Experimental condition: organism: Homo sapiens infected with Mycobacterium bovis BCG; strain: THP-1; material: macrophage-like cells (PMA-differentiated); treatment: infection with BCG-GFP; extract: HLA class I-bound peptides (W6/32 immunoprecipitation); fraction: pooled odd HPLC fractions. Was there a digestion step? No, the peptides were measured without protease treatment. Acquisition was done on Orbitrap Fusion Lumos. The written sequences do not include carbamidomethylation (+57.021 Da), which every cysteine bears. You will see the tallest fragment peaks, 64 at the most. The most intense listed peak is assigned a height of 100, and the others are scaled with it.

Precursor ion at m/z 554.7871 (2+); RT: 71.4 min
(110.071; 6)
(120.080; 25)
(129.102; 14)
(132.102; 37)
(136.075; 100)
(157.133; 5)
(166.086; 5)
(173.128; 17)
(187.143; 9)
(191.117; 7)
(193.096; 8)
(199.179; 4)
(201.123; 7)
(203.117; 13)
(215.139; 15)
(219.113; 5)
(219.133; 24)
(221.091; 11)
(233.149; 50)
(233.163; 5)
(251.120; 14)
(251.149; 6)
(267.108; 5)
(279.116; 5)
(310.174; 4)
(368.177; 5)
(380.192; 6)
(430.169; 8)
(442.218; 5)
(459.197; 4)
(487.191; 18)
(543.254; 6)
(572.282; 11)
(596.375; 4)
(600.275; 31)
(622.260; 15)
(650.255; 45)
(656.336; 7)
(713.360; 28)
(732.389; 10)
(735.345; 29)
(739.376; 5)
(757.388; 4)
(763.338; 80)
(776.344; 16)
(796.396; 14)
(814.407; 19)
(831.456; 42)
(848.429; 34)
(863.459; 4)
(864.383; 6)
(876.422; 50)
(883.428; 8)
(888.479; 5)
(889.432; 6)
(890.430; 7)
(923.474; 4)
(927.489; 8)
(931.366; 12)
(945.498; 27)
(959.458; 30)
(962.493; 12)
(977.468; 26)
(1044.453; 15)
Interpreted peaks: 132.102 -> y(1) +L, 233.149 -> y(2) +T, 596.375 -> y(5) +HIL, 888.479 -> y(7) +YE, 945.498 -> y(8) +G, 221.091 -> b(2) +YG, 650.255 -> b(5) +YEH, 763.338 -> b(6) +I, 876.422 -> b(7) +L, 977.468 -> b(8) +T, 215.139 -> y(2)-H2O, 927.489 -> y(8)-H2O, 959.458 -> b(8)-H2O, 193.096 -> a(2), 622.260 -> a(5), 735.345 -> a(6), 848.429 -> a(7), 251.149 -> int(HI), 267.108 -> int(EH), 380.192 -> int(EHI), 430.169 -> int(YEH), 487.191 -> int(GYEH), 543.254 -> int(YEHI), 110.071 -> imm. H, 136.075 -> imm. Y
Peptide: YGYEHILTL
ID confidence: 99%
Modified residues: none; Elemental formula: C53H77N11O15; Calculated monoisotopic mass: 1107.5601 Da; Precursor mass error: -0.4 ppm; Source protein: Vacuolar protein sorting-associated protein 33A (VPS33A, Q96AX1); Protein positions: 436-444; Neutral mass: 1107.560 Da; Residues whose order the peaks leave open: Y3-E4